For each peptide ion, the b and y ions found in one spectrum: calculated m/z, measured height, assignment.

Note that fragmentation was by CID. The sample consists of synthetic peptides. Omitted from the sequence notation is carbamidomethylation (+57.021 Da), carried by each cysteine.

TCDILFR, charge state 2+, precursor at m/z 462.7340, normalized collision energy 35
175.119 4 y_1
262.086 29 b_2
322.187 16 y_2
377.113 16 b_3
412.210 17 y_6 2+
435.271 26 y_3
490.197 8 b_4
548.355 18 y_4
603.281 4 b_5
663.382 100 y_5
750.349 2 b_6
823.413 4 y_6

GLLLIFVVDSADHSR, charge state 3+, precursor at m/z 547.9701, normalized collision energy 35
171.113 4 b_2
284.197 13 b_3
394.170 2 y_7 2+
397.281 12 b_4
443.704 4 y_8 2+
493.239 5 y_9 2+
510.365 12 b_5
566.773 34 y_10 2+
623.315 42 y_11 2+
657.433 2 b_6
679.857 66 y_12 2+
690.880 1 b_13 2+
736.399 100 y_13 2+
756.502 2 b_7

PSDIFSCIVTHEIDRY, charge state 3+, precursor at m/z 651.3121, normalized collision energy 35
283.650 2 y_4 2+
300.119 14 b_3
338.182 8 y_2
413.203 8 b_4
416.701 7 y_6 2+
453.209 3 y_3
467.225 6 y_7 2+
516.759 7 y_8 2+
560.271 14 b_5
566.293 8 y_4
573.301 4 y_9 2+
629.300 7 b_11 2+
693.822 4 b_12 2+
695.336 12 y_5
696.832 42 y_11 2+
750.364 2 b_13 2+
770.367 100 y_12 2+
807.334 8 b_7
826.909 27 y_13 2+
832.395 9 y_6
884.422 78 y_14 2+
885.928 40 b_15 2+
920.418 5 b_8
927.938 71 y_15 2+
933.442 20 y_7
1019.487 2 b_9
1032.511 7 y_8
1120.534 6 b_10
1145.595 1 y_9

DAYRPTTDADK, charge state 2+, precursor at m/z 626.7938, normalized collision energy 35
262.140 11 y_2
302.148 2 b_5 2+
333.177 36 y_3
350.135 2 b_3
374.180 3 y_7 2+
403.196 2 b_7 2+
448.204 8 y_4
452.230 2 y_8 2+
460.709 1 b_8 2+
496.228 5 b_9 2+
506.236 27 b_4
533.762 9 y_9 2+
549.251 10 y_5
553.741 2 b_10 2+
569.280 100 y_10 2+
603.289 6 b_5
650.299 4 y_6
704.336 6 b_6
747.352 34 y_7
805.384 15 b_7
903.453 3 y_8
920.411 97 b_8
991.448 28 b_9
1066.516 3 y_9
1106.475 69 b_10

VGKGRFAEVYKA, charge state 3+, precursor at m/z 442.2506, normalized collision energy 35
157.097 4 b_2
218.150 9 y_2
240.644 1 y_4 2+
249.661 4 b_5 2+
285.192 3 b_3
323.195 3 b_6 2+
358.714 9 b_7 2+
381.213 9 y_3
414.219 16 y_7 2+
423.235 50 b_8 2+
472.769 39 b_9 2+
480.282 10 y_4
492.269 3 y_8 2+
498.315 7 b_5
520.780 54 y_9 2+
554.301 81 b_10 2+
584.827 39 y_10 2+
609.324 7 y_5
613.338 100 y_11 2+
618.348 39 b_11 2+
680.361 3 y_6
716.420 3 b_7
827.430 1 y_7
845.463 10 b_8
944.531 11 b_9
1107.595 4 b_10

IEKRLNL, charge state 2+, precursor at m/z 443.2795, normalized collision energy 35
132.102 2 y_1
243.134 18 b_2
246.145 2 y_2
320.711 4 b_5 2+
322.216 47 y_5 2+
359.229 3 y_3
371.229 2 b_3
377.732 51 b_6 2+
386.737 100 y_6 2+
515.330 9 y_4
527.330 4 b_4
640.414 4 b_5
643.425 49 y_5
754.457 5 b_6
772.468 12 y_6

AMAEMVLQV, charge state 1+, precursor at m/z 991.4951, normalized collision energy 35
403.165 3 b_4
458.297 3 y_4
534.205 10 b_5
589.338 2 y_5
633.273 58 b_6
718.380 15 y_6
746.358 81 b_7
789.417 4 y_7
874.416 100 b_8
920.458 1 y_8